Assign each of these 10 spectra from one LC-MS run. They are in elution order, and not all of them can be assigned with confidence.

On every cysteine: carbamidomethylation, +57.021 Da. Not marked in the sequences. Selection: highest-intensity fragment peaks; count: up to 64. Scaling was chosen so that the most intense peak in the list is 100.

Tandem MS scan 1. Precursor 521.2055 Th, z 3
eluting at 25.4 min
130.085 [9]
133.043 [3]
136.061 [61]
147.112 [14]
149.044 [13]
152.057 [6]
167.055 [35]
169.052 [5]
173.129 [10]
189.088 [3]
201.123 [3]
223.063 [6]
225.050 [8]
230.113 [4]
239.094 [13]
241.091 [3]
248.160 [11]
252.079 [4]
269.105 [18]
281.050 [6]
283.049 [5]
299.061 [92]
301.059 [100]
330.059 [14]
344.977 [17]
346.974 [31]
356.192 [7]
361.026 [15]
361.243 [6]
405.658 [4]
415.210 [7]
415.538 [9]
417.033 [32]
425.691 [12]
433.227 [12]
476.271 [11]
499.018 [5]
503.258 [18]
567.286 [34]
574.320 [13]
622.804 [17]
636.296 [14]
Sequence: MHSTGTGS(ph)SCDLTK 30%; or MHSTGTGSS(ph)CDLTK 20%; or MHSTGT(ph)GSSCDLTK 15%; or MHS(ph)TGTGSSCDLTK 15%; or another sequence or form 20%
The site of the modification is ambiguous.
Assigned peaks for the leading candidate: 130.085 [y1-17], 133.043 [C(cam) immonium], 147.112 [y1], 248.160 [y2], 269.105 [b2], 361.243 [y3], 476.271 [y4], 636.296 [y5]

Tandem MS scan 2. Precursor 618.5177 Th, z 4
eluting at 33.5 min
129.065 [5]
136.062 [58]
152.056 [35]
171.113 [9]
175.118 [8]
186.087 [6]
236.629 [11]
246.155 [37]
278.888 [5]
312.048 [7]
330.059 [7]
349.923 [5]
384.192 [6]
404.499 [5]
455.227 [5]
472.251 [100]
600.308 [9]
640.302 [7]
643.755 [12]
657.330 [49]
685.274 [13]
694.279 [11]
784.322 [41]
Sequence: SS(ph)PVNNHHS(ph)PGQTPTLGQPEAR 15%; or SS(ph)PVNNHHSPGQT(ph)PTLGQPEAR 15%; or SSPVNNHHS(ph)PGQT(ph)PTLGQPEAR 10%; or another sequence or form 60%
The site of the modification is ambiguous.
Assigned peaks for the leading candidate: 171.113 [LG internal], 175.118 [y1], 186.087 [GQ internal], 236.629 [y4^2+], 246.155 [y2], 455.227 [y4-17], 472.251 [y4], 600.308 [y5], 640.302 [y6-17], 657.330 [y6]

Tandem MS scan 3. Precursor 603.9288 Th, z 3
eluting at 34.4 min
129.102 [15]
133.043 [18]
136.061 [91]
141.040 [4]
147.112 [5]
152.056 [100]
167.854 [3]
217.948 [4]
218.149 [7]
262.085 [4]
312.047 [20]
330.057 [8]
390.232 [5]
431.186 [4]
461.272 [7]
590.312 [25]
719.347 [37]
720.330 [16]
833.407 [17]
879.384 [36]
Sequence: KYSAS(ph)SGGLCEEATAAK 35%; or KYSASS(ph)GGLCEEATAAK 35%; or KYS(ph)ASSGGLCEEATAAK 30%
The site of the modification is ambiguous.
Assigned peaks for the leading candidate: 129.102 [y1-18], 133.043 [C(cam) immonium], 147.112 [y1], 218.149 [y2], 390.232 [y4], 431.186 [y8-18^2+], 461.272 [y5], 590.312 [y6], 719.347 [y7], 720.330 [b8-98], 833.407 [b9-98], 879.384 [y8]

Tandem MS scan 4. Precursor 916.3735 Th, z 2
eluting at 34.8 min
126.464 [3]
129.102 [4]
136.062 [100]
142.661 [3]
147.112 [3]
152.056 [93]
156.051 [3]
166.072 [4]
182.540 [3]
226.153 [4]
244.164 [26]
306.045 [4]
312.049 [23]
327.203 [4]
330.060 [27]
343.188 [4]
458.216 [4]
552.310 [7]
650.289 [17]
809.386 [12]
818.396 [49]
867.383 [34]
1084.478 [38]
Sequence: RWDQTADQT(ph)PGAT(ph)PK 70%; or RWDQT(ph)ADQTPGAT(ph)PK 20%
The site of the modification is ambiguous.
Assigned peaks for the leading candidate: 129.102 [y1-18], 147.112 [y1], 226.153 [y2-18], 244.164 [y2], 327.203 [y3-98], 343.188 [b2], 458.216 [b3], 552.310 [y6-98], 650.289 [y6], 867.383 [precursor-98^2+], 1084.478 [b9-98]

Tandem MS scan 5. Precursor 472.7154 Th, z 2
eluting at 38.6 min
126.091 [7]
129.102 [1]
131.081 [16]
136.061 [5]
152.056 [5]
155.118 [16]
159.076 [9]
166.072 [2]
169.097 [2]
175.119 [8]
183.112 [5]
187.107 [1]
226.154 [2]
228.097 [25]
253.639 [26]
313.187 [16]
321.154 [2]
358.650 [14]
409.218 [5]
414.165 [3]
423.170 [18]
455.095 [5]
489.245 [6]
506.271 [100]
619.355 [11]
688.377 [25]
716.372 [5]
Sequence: SAS(ph)LPAYR 99%
Molecular formula: C38H62N11O15P | Calculated mass: 943.4164 Da | Intensity explained: 69% | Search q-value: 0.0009
Assigned peaks: 131.081 [a2], 159.076 [b2], 169.097 [PA internal], 175.119 [y1], 228.097 [b3-98], 253.639 [y4^2+], 321.154 [y2-17], 409.218 [y3], 489.245 [y4-17], 506.271 [y4], 619.355 [y5], 688.377 [y6-98]

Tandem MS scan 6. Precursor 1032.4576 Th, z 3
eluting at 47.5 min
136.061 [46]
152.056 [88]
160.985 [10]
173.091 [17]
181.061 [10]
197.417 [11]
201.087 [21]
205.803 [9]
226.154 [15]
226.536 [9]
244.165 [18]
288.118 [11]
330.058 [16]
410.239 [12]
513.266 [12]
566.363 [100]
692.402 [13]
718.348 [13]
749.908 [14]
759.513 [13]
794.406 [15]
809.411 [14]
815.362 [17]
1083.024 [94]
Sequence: AESSSGGGTVPSSAGILEQGPS(ph)PGDGS(ph)PPKPK 40%; or AESSSGGGTVPSS(ph)AGILEQGPSPGDGS(ph)PPKPK 10%; or AESSSGGGTVPS(ph)SAGILEQGPSPGDGS(ph)PPKPK 5%; or another sequence or form 45%
The site of the modification is ambiguous.
Assigned peaks for the leading candidate: 173.091 [a2], 201.087 [b2], 226.154 [y2-18], 244.165 [y2], 288.118 [b3], 513.266 [PSSAGI internal], 566.363 [y5], 692.402 [y7-98], 815.362 [b10-18], 1083.024 [y22-98^2+]

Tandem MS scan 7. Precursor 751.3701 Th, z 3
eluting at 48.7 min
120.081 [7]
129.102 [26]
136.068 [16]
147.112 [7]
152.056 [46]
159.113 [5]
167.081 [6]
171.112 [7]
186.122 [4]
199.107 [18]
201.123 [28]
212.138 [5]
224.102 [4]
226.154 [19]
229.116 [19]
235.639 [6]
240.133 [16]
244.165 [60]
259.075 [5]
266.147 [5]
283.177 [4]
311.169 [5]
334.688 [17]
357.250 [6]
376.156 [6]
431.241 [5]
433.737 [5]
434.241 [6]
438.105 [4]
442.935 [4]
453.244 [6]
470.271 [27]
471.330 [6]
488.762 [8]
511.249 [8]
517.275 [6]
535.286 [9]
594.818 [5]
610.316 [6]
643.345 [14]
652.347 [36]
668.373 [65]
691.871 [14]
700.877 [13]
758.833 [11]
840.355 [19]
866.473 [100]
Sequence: GSLAEAVGSPPPAAT(ph)PTPTPPTR 50%; or GS(ph)LAEAVGSPPPAATPTPTPPTR 30%; or GSLAEAVGS(ph)PPPAATPTPTPPTR 10%
The site of the modification is ambiguous.
Assigned peaks for the leading candidate: 171.112 [AV internal], 199.107 [PT internal], 201.123 [SL internal], 235.639 [y4^2+], 240.133 [b3-18], 266.147 [PPA internal], 311.169 [b4-18], 334.688 [y6^2+], 433.737 [y8^2+], 434.241 [PPPAA internal], 453.244 [y4-17], 470.271 [y4], 511.249 [b6-18], 594.818 [y12-98^2+], 610.316 [b7-18], 643.345 [y13-98^2+], 668.373 [y6], 691.871 [y14-98^2+], 866.473 [y8]

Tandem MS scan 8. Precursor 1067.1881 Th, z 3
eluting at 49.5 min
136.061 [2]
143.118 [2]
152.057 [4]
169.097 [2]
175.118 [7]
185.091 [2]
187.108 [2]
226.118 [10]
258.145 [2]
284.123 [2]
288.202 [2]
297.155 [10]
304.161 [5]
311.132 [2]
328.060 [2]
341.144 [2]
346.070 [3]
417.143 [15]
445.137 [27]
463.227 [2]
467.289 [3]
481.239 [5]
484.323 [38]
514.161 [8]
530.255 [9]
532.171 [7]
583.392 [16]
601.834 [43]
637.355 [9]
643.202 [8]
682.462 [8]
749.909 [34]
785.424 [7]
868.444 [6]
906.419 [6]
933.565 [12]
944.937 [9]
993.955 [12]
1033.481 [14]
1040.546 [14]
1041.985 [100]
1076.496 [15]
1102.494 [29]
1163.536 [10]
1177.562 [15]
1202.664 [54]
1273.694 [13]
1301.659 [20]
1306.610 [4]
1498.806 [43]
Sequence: VASGPSPGEGIS(ph)PQSAQAPQAPGDNHVVPVLR 50%; or VASGPS(ph)PGEGISPQSAQAPQAPGDNHVVPVLR 20%; or VASGPSPGEGISPQS(ph)AQAPQAPGDNHVVPVLR 20%
The site of the modification is ambiguous.
Assigned peaks for the leading candidate: 143.118 [a2], 169.097 [AP internal], 175.118 [y1], 185.091 [PS internal], 226.118 [PQ internal], 258.145 [b3], 284.123 [PGE internal], 288.202 [y2], 297.155 [b4-18], 341.144 [PGEG internal], 467.289 [y8^2+], 481.239 [b6-18], 484.323 [y4], 583.392 [y5], 601.834 [y11^2+], 637.355 [y12^2+], 682.462 [y6], 749.909 [y14^2+], 785.424 [y15^2+], 933.565 [y8], 1202.664 [y11], 1273.694 [y12], 1498.806 [y14]

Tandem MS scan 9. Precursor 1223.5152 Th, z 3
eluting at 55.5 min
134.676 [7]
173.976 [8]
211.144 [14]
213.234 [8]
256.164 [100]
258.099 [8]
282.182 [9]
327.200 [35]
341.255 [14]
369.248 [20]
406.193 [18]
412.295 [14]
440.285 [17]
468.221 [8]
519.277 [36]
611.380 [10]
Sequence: AALLAQYADVTDEEDEADEKDDS(ph)GATTMNIGSDK 15%; or AALLAQYADVTDEEDEADEKDDSGATT(ph)MNIGSDK 15%; or AALLAQYADVTDEEDEADEKDDSGAT(ph)TMNIGSDK 15%; or AALLAQY(ph)ADVTDEEDEADEKDDSGATTMNIGSDK 10%; or another sequence or form 45%
The site of the modification is ambiguous.
Assigned peaks for the leading candidate: 256.164 [b3], 341.255 [a4], 369.248 [b4], 406.193 [y4], 440.285 [b5], 519.277 [y5]

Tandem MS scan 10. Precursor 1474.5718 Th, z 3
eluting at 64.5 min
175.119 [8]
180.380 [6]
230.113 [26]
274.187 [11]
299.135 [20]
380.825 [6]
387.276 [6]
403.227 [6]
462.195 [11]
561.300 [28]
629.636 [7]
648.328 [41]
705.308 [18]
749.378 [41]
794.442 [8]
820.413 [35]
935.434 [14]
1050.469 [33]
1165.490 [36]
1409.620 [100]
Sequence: TQS(ph)YPTDWSDDESNNPFSSTDANGDSNPFDDDATSGTEVR 25%; or TQSYPTDWS(ph)DDESNNPFSSTDANGDSNPFDDDATSGTEVR 10%; or TQSYPTDWSDDES(ph)NNPFSSTDANGDSNPFDDDATSGTEVR 10%; or TQSYPTDWSDDESNNPFS(ph)STDANGDSNPFDDDATSGTEVR 10%; or another sequence or form 45%
The site of the modification is ambiguous.
Assigned peaks for the leading candidate: 175.119 [y1], 230.113 [b2], 274.187 [y2], 299.135 [b3-98], 403.227 [y3], 462.195 [b4-98], 561.300 [y5], 648.328 [y6], 705.308 [y13^2+], 749.378 [y7], 820.413 [y8], 935.434 [y9], 1050.469 [y10], 1165.490 [y11], 1409.620 [y13]

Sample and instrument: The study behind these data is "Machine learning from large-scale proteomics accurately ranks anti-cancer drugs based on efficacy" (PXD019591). The origin of the sample is Homo sapiens. Digested with trypsin. The mass spectrometer used for acquisition was Q Exactive Plus.